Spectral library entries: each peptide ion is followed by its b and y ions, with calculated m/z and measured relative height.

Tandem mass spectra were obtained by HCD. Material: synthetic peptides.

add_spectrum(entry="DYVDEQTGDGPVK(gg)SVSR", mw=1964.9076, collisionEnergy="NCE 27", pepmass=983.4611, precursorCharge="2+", mz_values=[943.532,1115.580,1216.628,448.251,279.098,690.389,794.882,1344.687,1058.559,844.416,1588.756,851.342,886.510,622.235,262.151,750.294,493.193,378.166,737.368,361.219,1023.390,1473.729,175.119,1518.671,925.948,672.847,908.363,1276.533], intensity_values=[100,92,92,61,48,36,31,31,27,26,25,23,23,22,19,18,16,14,13,12,12,12,10,10,7,5,5,4], ann=["y(8)","y(10)","y(11)","y(4)","b(2)","y(5)","y(14) 2+","y(12)","y(9)","y(15) 2+","y(14)","b(7)","y(7)","b(5)","y(2)","b(6)","b(4)","b(3)","y(13) 2+","y(3)","b(9)","y(13)","y(1)","b(13)","y(16) 2+","y(12) 2+","b(8)","b(12)"])

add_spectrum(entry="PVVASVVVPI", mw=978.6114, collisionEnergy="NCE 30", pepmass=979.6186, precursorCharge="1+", mz_values=[652.403,553.334,367.234,296.197,454.266,197.128,751.471,229.155,328.223], intensity_values=[100,84,73,57,47,28,14,9,2], ann=["b(7)","b(6)","b(4)","b(3)","b(5)","b(2)","b(8)","y(2)","y(3)"])

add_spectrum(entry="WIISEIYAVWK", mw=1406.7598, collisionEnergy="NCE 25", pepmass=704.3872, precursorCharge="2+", mz_values=[1108.604,300.171,995.520,908.488,333.192,666.361,779.445,413.255,503.298,1221.688,432.261,147.113,554.805,629.329,500.287], intensity_values=[100,57,50,10,9,9,9,8,6,6,4,3,3,3,1], ann=["y(9)","b(2)","y(8)","y(7)","y(2)","y(5)","y(6)","b(3)","y(4)","y(10)","y(3)","y(1)","y(9) 2+","b(5)","b(4)"])

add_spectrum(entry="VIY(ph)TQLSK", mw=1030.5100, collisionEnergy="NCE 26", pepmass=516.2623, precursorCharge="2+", mz_values=[819.365,466.728,213.160,932.449,576.335,234.145,456.189,347.229,147.113,475.287,685.296,557.237,798.380], intensity_values=[100,36,20,20,12,7,7,4,3,2,2,1,1], ann=["y(6)","y(7) 2+","b(2)","y(7)","y(5)","y(2)","b(3)","y(3)","y(1)","y(4)","b(5)","b(4)","b(6)"])

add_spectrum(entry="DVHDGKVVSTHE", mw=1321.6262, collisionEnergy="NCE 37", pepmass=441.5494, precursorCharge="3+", mz_values=[285.119,473.199,572.267,352.162,386.167,467.188,652.305,524.210,671.336,148.060,400.219,554.773,215.103,376.190,751.373,856.452,971.479,326.656,486.243], intensity_values=[100,64,46,37,27,25,18,14,12,11,10,7,4,4,3,3,3,2,2], ann=["y(2)","y(4)","y(5)","b(3)","y(3)","b(4)","b(6)","b(5)","y(6)","y(1)","y(7) 2+","y(10) 2+","b(2)","b(7) 2+","b(7)","y(8)","y(9)","b(6) 2+","y(9) 2+"])

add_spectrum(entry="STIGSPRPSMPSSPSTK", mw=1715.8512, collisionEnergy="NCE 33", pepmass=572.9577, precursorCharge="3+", mz_values=[708.351,764.893,636.324,189.087,679.840,432.245,703.362,352.185,248.160,147.113,519.277,606.309,1018.487], intensity_values=[100,47,18,15,13,12,10,6,5,4,3,2,2], ann=["y(14) 2+","y(15) 2+","y(12) 2+","b(2)","y(13) 2+","y(4)","y(7)","y(7) 2+","y(2)","y(1)","y(5)","y(6)","y(10)"])

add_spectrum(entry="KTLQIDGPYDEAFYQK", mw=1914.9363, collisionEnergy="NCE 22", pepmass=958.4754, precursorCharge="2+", mz_values=[699.404,1217.547,438.235,584.377,1332.574,275.171,785.383], intensity_values=[100,67,33,33,33,17,17], ann=["b(6)","y(10)","y(3)","b(5)","y(11)","y(2)","y(6)"])

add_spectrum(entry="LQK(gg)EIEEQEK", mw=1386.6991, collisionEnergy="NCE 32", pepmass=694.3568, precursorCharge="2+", mz_values=[1146.564,904.426,775.383,662.299,242.150,484.288,533.257,573.786,276.155,637.815,147.113,404.214,613.330,726.414,855.457,984.500,1112.558,1241.601,1274.622,492.753], intensity_values=[100,75,53,51,42,33,32,32,16,16,15,14,9,6,4,3,2,2,2,1], ann=["y(8)","y(7)","y(6)","y(5)","b(2)","b(3)","y(4)","y(8) 2+","y(2)","y(9) 2+","y(1)","y(3)","b(4)","b(5)","b(6)","b(7)","b(8)","b(9)","y(9)","b(7) 2+"])

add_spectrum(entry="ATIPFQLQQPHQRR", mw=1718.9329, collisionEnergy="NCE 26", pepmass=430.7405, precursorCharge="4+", mz_values=[531.799,478.929,595.829,669.363,475.257,596.338,717.889,347.199,411.228,173.092,175.119,383.229,516.623,658.356,298.672,459.279,530.297,286.176,446.578], intensity_values=[100,79,77,57,53,45,26,21,16,11,8,8,7,4,2,2,2,1,1], ann=["y(8) 2+","y(11) 3+","y(9) 2+","y(10) 2+","y(7) 2+","y(4)","y(11) 2+","y(5) 2+","y(6) 2+","b(2)","y(1)","b(4)","y(12) 3+","b(6)","y(4) 2+","y(3)","b(5)","b(3)","y(10) 3+"])